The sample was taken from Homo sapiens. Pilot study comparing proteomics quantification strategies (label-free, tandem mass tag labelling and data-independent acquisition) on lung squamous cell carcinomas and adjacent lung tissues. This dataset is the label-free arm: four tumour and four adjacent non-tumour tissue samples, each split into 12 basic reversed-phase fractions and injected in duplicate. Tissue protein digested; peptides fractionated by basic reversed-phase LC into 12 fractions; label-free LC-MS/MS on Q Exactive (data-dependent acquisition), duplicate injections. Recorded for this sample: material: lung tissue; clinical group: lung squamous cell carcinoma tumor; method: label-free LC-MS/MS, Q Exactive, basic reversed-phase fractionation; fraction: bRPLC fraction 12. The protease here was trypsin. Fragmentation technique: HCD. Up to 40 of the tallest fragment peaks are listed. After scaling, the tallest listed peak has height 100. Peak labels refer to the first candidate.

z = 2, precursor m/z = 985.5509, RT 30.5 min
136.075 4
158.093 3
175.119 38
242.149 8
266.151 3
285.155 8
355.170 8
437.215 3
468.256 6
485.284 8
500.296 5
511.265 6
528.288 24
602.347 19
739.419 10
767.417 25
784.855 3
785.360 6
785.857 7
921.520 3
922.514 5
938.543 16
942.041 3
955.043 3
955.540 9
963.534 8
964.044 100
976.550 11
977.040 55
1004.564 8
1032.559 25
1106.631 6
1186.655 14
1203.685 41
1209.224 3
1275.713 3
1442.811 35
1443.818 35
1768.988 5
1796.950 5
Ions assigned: 158.093 y1-NH3 | 175.119 y1 | 242.149 internal QL | 266.151 internal APP | 285.155 b2 | 437.215 internal PGPGQ | 500.296 a4 | 511.265 b4-NH3 | 528.288 b4 | 602.347 y12²⁺ | 739.419 a7 | 767.417 b7 | 921.520 y9-NH3 | 938.543 y9 | 976.550 precursor-H2O²⁺ | 977.040 precursor-NH3²⁺ | 1004.564 a10 | 1032.559 b10 | 1106.631 y11 | 1203.685 y12 | 1442.811 y15 | 1443.818 y15 iso1
Best match: (+43.01)-LQSRPAAPPAPGPGQLTLR, probability 90%
Calculated mass: 1969.0857 Da | Share of listed intensity explained: 66% | Taxon: Homo sapiens | Measured neutral mass: 1969.087 Da